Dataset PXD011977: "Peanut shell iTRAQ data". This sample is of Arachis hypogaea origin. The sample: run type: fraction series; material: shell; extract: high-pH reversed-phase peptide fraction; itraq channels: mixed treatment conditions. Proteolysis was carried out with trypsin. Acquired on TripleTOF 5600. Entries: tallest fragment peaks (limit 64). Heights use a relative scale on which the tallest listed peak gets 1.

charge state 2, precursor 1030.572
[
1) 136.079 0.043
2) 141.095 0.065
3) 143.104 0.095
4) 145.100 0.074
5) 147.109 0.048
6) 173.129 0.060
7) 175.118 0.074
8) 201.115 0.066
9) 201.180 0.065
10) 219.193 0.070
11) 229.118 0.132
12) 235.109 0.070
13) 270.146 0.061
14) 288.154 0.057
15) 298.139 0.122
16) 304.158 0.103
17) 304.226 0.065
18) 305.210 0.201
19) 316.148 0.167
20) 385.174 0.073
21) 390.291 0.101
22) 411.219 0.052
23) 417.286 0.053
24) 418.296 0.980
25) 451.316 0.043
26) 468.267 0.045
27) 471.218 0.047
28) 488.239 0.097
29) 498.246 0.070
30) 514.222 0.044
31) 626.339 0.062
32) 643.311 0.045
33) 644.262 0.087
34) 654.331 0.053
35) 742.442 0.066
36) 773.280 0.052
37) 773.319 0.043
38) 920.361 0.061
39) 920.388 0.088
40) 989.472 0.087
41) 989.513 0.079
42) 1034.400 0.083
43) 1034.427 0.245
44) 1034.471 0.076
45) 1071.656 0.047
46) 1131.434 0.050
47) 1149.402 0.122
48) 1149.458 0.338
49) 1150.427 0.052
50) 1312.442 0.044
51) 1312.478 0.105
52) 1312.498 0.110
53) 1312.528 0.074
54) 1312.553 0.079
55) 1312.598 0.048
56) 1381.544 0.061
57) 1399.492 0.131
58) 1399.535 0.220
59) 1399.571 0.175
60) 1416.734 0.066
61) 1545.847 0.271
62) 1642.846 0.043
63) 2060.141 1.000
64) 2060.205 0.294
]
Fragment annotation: y1 +R (175.118), y4 +PES (488.239), y9 (989.513), y13 (1416.734), y15 +PE (1642.846), b1 +(itraq8)-I (418.296), b7 (1071.656), y4-NH3 (471.218), immonium Y (136.079), cleaved tag (305.210)
Rank 1: (itraq8)-IPETVNLPVYAAPESR
Est. probability: 90%
Competing matches: nothing close
Modified residues: an iTRAQ 8-plex tag on the N-terminus; Formula: C86[13C]7H150N23[15N]O28; Monoisotopic mass: 2059.1257 Da; Matched intensity: 22%; Observed mass: 2059.129 Da; Residues the ladder does not order: P2-E3, T4-L7, P8-A12, P13-S15